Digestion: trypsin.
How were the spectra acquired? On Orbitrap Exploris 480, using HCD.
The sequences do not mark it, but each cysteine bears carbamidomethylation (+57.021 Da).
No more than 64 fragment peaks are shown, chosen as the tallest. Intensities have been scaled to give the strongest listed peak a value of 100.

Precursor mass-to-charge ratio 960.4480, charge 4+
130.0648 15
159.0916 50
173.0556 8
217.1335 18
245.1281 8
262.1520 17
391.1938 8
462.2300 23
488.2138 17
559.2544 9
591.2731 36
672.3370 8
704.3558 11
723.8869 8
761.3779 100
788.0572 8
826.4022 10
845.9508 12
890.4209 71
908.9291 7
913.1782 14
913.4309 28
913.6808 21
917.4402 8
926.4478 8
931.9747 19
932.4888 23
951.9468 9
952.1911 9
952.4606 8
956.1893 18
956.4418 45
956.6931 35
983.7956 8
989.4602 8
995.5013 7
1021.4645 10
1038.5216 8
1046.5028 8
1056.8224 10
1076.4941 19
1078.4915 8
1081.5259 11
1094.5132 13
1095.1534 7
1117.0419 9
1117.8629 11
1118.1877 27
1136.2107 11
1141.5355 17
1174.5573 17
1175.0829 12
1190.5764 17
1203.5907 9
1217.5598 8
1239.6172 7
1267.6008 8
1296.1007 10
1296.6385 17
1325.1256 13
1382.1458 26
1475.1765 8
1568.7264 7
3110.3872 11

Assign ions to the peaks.
262.1520: y2
391.1938: y3
462.2300: y4
591.2731: y5
704.3558: y6
761.3779: y7
890.4209: y8
1076.4941: y9
1117.8629: y30^3
1141.5355: y31^3
1190.5764: y32^3
917.4402: y33^4
173.0556: b2
488.2138: b5
559.2544: b6
672.3370: b7
931.9747: b18^2
1081.5259: b21^2
1174.5573: b22^2
1267.6008: b24^2
1325.1256: b25^2
1382.1458: b26^2
1475.1765: b27^2
983.7956: b27^3
245.1281: y2-NH3
956.1893: prec-NH3^4
159.0916: imm W
956.4418: prec-NH3^4 isotope
956.6931: prec-NH3^4 2nd isotope
1118.1877: y30^3 isotope

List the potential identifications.
GDPFAALSVRPSAQPRPDPDSWGEDNWEGLEAESR
Estimated probability: 0.99
Other possibilities: none in contention